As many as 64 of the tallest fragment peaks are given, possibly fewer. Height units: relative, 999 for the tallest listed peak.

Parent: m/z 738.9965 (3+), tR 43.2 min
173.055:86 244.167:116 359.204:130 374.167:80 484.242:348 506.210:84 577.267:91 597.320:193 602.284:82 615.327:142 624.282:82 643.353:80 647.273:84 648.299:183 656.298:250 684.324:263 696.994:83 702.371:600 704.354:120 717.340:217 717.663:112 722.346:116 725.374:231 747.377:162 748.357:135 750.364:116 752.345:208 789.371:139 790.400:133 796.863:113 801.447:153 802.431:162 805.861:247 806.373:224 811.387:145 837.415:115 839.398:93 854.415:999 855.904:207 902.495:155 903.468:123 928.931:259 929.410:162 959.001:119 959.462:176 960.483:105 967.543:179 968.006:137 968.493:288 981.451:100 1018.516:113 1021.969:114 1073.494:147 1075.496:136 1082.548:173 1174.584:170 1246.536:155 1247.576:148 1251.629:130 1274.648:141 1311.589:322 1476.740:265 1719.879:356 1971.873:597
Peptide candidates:
1. GDADFVDAIHTSAYGM[Oxidation]GTSQR [fairly confident, 90%]
Modifications: oxidation on M16; Elemental formula: C92H139N27O35S; Calculated mass: 2213.9648 Da; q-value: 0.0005; Neutral mass: 2213.968 Da; Order not fixed by the main ion series: G1-D2, F5-V6, A8-I9, H10-Y14, G15-R21
Identified fragments:
1971.873: y(18)
1311.589: y(12)
928.931: y(17)++
656.298: y(12)++
805.861: y(15)++
752.345: y(7)
1247.576: y(12)-CH4SO
748.357: y(14)++
1021.969: y(19)++
796.863: y(15)-H2O++
717.663: precursor-CH4SO+++
173.055: b(2)
647.273: y(12)-H2O++
374.167: int. GTSQ

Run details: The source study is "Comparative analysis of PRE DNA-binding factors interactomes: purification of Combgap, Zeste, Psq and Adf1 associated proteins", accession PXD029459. The sample was sourced from Drosophila melanogaster. Sample conditions: strain: S2 cells; material: nuclear extract; extract: immunoprecipitation eluate. Proteins were proteolysed with trypsin. Measured on Orbitrap Fusion Lumos.